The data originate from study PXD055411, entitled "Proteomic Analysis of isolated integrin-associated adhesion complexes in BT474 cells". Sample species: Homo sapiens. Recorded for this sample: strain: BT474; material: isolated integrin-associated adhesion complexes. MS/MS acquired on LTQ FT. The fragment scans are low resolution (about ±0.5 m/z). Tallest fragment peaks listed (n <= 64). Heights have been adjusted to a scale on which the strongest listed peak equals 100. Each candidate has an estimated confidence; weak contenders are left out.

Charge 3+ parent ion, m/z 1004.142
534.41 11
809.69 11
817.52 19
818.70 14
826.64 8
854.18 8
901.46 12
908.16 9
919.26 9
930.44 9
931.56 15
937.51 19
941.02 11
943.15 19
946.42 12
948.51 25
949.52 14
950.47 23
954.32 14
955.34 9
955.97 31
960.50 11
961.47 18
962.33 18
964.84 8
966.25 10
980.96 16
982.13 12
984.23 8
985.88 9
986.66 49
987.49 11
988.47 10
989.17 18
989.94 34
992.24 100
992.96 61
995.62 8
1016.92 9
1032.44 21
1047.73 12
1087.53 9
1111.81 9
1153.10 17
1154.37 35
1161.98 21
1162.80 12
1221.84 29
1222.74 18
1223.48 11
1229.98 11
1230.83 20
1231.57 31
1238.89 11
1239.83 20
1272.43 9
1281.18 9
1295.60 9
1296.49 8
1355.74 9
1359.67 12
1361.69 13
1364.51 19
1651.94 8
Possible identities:
#1 NSSYVHGGVDASGKP[Oxidation]QEAVYGQNDIHHK 0.99
Mods: oxidation on P15 | Theoretical neutral mass: 3009.3965 Da | Explained intensity: 28% | Bonds covered: 14 of 27 | Taxon: Homo sapiens | Measured neutral mass: 3009.404 Da
What each peak is:
- y4, 534.41
- y14++ or b24+++, 826.64
- b9, 901.46
- y16++, 919.26
- y8-H2O, 930.44
- y8, 948.51
- y8 iso1, 949.52
- b19++, 950.47
- y17++, 962.33
- y27+++, 966.25
- b20++, 1032.44
- b11, 1087.53
- y22++, 1161.98
- y23++, 1230.83
- b13, 1231.57
- b25++, 1295.60
- b14, 1359.67
- y25++, 1361.69
- b26++, 1364.51
- y14, 1651.94